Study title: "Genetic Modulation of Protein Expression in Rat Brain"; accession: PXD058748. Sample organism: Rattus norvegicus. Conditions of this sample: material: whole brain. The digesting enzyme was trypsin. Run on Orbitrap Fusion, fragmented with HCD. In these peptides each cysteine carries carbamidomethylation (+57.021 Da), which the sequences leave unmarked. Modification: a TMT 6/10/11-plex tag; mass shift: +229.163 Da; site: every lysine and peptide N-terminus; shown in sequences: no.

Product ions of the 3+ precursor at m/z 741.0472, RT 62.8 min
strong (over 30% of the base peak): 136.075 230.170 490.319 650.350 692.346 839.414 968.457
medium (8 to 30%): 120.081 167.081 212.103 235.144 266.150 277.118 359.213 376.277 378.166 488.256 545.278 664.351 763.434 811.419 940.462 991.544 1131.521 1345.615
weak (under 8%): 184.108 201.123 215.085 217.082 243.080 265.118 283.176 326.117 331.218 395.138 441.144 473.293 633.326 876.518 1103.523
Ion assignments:
376.277	y1 +K
490.319	y2 +N
650.350	y3 +C
763.434	y4 +L
876.518	y5 +I
991.544	y6 +D
359.213	b1 +E
488.256	b2 +E
545.278	b3 +G
692.346	b4 +F
839.414	b5 +F
968.457	b6 +E
1131.521	b7 +Y
1345.615	b9 +VD
473.293	y2-NH3
633.326	y3-NH3
331.218	a1
664.351	a4
811.419	a5
940.462	a6
1103.523	a7
277.118	internal FE
378.166	internal YVD
120.081	Imm-F
136.075	Imm-Y
230.170	whole tag
ID: EEGFFEYVDILCNK 99%
Chemical formula: C96[13C]8H155N19[15N]2O30S | Calculated mass: 2220.1179 Da | Error: +0.9 ppm | Intensity explained: 86% | Cleavages seen: 13 of 13 | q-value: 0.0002 | Neutral mass: 2220.120 Da | Residues the ladder does not order: none